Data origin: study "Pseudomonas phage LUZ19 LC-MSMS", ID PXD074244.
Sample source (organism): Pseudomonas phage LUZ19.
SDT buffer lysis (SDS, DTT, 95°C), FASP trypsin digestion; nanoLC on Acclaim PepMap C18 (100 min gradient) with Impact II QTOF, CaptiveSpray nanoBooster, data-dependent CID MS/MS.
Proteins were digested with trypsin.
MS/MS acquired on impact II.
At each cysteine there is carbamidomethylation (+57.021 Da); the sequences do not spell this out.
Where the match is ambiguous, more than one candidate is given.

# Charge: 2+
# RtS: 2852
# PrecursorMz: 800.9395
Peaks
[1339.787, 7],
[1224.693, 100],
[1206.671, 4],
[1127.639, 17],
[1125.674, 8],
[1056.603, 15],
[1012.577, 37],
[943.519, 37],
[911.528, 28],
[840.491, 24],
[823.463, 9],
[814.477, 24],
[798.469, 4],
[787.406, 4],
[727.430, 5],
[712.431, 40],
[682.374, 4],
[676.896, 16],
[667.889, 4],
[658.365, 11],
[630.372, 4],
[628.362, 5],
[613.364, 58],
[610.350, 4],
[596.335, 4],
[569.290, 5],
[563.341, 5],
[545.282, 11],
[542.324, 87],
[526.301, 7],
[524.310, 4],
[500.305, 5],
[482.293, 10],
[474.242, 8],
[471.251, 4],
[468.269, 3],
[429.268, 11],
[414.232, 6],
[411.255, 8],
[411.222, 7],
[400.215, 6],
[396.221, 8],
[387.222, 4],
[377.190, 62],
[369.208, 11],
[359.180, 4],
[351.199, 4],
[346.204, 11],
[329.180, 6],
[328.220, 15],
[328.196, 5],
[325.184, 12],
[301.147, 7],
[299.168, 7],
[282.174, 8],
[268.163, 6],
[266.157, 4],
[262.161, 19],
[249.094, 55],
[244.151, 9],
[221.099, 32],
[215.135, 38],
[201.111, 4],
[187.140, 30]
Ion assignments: 268.16 is int GLP; 359.18 is b3-H2O+; 377.19 is b3+; 411.22 is int PAIE; 474.24 is b4+; 526.30 is y5-NH3+; 545.28 is b5+; 569.29 is int PAIETG; 630.37 is a6+; 658.37 is b6+; 667.89 is y13-H2O++; 676.90 is y13++; 787.41 is b7+; 814.48 is y8+; 943.52 is y9+; 1056.60 is y10+; 1127.64 is y11+; 1206.67 is y12-H2O+; 1224.69 is y12+
Sequences that fit: {"[Gln->pyro-Glu]-QHKPAIETGLPALSR": 0.90}
Molecular formula: C71H117N21O21
Mass error: -5.5 ppm
Matched intensity: 34%
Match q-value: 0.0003
Protein match: Head-tail connector protein (gp30, A9J7B4)
Location: 407-421
Protein's organism: Pseudomonas phage